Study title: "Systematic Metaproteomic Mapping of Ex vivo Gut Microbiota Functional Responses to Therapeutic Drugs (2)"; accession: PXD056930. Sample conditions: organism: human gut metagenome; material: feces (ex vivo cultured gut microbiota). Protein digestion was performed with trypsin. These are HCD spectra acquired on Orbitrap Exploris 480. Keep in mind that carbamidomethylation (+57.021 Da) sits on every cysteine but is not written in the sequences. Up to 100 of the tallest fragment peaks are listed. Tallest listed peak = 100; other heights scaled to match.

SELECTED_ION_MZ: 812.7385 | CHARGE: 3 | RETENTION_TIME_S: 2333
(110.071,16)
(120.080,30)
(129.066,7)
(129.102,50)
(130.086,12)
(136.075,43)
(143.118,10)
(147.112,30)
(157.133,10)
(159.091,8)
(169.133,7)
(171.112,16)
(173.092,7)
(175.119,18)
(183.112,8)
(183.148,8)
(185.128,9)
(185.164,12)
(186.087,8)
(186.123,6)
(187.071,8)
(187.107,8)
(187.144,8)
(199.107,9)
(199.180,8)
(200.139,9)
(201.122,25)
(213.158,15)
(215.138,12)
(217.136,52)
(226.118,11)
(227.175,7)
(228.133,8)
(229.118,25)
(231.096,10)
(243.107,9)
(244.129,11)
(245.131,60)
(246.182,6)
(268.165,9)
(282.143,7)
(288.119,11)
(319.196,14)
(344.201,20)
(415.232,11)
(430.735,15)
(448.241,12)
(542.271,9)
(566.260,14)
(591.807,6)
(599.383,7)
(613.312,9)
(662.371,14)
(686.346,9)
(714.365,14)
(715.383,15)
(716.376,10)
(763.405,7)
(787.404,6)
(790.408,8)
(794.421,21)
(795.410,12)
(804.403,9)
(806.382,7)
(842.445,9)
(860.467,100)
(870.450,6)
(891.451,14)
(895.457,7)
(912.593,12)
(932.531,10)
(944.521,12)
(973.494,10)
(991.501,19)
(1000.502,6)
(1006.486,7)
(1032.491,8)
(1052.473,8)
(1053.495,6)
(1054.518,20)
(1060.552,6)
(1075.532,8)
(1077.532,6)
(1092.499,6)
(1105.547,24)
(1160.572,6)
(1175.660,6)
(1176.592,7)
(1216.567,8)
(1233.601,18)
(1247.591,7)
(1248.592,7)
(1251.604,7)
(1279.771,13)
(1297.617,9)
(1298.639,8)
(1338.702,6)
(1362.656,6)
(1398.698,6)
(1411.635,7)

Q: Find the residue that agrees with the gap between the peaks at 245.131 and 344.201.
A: A residue mass of 99.068, that of valine (V), matches the observed gap of 99.070.

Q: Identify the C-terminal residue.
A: K, that is, lysine.

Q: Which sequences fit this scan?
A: MLVAN[+0.9840]GVTSVTEGANMPTTLEATK [probable, 95%]

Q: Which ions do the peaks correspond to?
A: y1 +K = 147.112 | y3 +AT = 319.196 | y4 +E = 448.241 | y6 +TL = 662.371 | y7 +T = 763.405 | y8 +P = 860.467 | y8^2 = 430.735 | y9 +M = 991.501 | y10 +N = 1105.547 | y11 +A = 1176.592 | y12 +G = 1233.601 | y13 +E = 1362.656 | b2 +ML = 245.131 | b3 +V = 344.201 | b4 +A = 415.232 | b7 +N[+0.9840]GV = 686.346 | b8 +T = 787.404 | b10 +SV = 973.494 | y1-18 = 129.102 | y1-17 = 130.086 | y8-18 = 842.445 | y12-17 = 1216.567 | a2 = 217.136 | internal GAN = 243.107 | internal TEG = 288.119 | internal PTTLEA = 613.312

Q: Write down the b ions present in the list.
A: b2, b3, b4, b7, b8 and b10.

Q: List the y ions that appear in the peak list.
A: y1, y3, y4, y6, y7, y8, y9, y10, y11, y12 and y13.